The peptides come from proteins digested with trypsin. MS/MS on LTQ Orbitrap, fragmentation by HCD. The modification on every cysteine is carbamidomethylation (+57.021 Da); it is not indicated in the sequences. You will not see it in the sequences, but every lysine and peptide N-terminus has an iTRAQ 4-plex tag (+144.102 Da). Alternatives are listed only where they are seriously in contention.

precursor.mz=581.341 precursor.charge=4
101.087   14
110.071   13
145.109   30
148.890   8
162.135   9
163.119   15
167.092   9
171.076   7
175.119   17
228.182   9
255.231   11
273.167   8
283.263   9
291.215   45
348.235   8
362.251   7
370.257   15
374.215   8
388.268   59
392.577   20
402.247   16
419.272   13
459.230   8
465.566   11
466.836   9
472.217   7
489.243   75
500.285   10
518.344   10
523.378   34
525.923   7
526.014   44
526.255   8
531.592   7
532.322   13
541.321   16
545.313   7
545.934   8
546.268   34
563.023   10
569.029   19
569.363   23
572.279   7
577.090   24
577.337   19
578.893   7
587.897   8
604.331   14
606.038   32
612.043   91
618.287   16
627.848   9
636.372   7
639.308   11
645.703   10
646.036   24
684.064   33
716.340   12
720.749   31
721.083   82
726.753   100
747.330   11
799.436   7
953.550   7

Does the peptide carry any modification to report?
No modifications to list.

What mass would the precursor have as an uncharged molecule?
2321.335 Da, the result of (m/z minus 1.00728) times 4.

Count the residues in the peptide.
The peptide has 13 residues.

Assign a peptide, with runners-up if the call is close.
QTDEEKEELKKPK
ID confidence: 0.99

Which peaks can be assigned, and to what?
y1 291.215, y2 388.268, y4²⁺ 466.836, y5²⁺ 523.378, y6²⁺ 587.897, y8³⁺ 526.014, y9³⁺ 569.029, y10³⁺ 612.043, y12³⁺ 684.064, b1 273.167, b2 374.215, b3 489.243, b4 618.287, b5 747.330, b8²⁺ 639.308, b11³⁺ 645.703, y2-H2O 370.257, y6-H2O²⁺ 578.893, b3-NH3 472.217, parent-NH3⁴⁺ 577.090, internal EK 402.247, whole tag 145.109, y9³⁺ iso1 569.363, parent-NH3⁴⁺ iso1 577.337

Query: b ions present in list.
b1, b2, b3, b4, b5, b8 and b11.

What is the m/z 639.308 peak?
mz=639.308; ion=b8²⁺; description=the first 8 residues (QTDEEKEE), charge 2+

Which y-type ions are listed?
y1, y2, y4, y5, y6, y8, y9, y10 and y12.

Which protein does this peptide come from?
Adipocyte enhancer-binding protein 1 (AEBP1, Q8IUX7), residues 331 to 343.